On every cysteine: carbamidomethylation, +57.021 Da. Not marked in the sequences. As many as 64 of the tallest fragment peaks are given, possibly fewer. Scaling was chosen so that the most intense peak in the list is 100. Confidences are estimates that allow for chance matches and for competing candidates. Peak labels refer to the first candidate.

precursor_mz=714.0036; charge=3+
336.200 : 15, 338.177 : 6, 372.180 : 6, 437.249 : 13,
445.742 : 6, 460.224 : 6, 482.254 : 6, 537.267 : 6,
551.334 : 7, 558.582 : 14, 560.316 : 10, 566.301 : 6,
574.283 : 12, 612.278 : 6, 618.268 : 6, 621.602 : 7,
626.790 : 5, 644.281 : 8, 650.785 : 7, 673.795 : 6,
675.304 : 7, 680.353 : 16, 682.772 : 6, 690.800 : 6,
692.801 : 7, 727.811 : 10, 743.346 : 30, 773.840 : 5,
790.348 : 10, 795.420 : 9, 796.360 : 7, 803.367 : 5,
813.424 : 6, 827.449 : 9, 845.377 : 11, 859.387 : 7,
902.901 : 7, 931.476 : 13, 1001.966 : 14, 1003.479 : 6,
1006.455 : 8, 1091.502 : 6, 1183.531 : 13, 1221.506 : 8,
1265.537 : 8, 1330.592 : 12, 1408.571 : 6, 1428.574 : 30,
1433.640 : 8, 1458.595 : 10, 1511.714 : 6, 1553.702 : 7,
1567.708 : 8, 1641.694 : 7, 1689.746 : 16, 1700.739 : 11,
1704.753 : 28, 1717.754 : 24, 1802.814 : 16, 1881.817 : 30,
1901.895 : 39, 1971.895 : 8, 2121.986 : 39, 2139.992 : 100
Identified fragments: 560.316 y_4; 931.476 y_7 +HSF; 1091.502 y_8 +C; 1802.814 y_14; 1901.895 y_15 +V; 1001.966 y_16++ +T; 338.177 b_3 +HTV; 437.249 b_4 +V; 673.795 b_11++; 1433.640 b_12 +S; 1717.754 b_14 +FH; 859.387 b_14++; 1689.746 a_14; 2139.992 parent; 336.200 internal VVH
Potential peptides:
1. HTVVHLACMCHSFHYIK - 99%
Mods: only the fixed ones
Molecular formula: C95H142N28O23S3
Theoretical neutral mass: 2138.9965 Da
Mass error: -3.5 ppm
Bond coverage: 10 of 16
Source protein: Very-long-chain enoyl-CoA reductase (Tecr, Q9CY27)
Taxon: Mus musculus
Residues the ladder does not order: H5-M9, Y15-K17

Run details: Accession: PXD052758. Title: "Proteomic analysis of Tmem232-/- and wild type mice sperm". Origin (species): Mus musculus. Sample details: material: sperm from caudal epididymis; time: 8 weeks old; multiplexed genotypes: Tmem232 knockout and wild type. Cleavage enzyme: trypsin. MS used: timsTOF Pro. Fragments with a clear isotope pattern were recalculated as singly charged ions.